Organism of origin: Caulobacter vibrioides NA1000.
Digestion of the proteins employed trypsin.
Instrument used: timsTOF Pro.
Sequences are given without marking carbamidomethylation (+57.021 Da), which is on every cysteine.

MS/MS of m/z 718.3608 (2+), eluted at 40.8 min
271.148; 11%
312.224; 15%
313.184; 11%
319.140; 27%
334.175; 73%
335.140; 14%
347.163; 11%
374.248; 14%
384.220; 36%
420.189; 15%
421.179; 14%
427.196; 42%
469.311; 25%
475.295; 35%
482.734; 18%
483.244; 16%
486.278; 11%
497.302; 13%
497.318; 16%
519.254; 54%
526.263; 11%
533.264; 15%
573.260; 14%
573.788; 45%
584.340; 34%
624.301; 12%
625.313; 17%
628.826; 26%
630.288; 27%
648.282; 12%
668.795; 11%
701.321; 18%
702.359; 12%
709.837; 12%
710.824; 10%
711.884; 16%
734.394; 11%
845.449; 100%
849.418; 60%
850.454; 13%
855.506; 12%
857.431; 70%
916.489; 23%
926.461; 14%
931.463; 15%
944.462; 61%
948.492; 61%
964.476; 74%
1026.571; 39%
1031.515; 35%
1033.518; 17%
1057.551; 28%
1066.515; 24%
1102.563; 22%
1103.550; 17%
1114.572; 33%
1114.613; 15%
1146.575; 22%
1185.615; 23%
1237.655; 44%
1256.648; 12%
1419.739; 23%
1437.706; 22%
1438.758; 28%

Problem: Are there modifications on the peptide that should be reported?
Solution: No, none to report.

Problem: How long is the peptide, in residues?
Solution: Its length is 14 residues.

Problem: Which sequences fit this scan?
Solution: SVFADAGAVVVTHY [99%]

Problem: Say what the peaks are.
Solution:
* 319.14 = y2
* 334.18 = b3
* 420.19 = y3
* 519.25 = y4
* 573.26 = b6-H2O
* 625.31 = y12^2
* 630.29 = b7-H2O
* 701.32 = b8-H2O
* 845.45 = y8
* 916.49 = y9
* 1031.52 = y10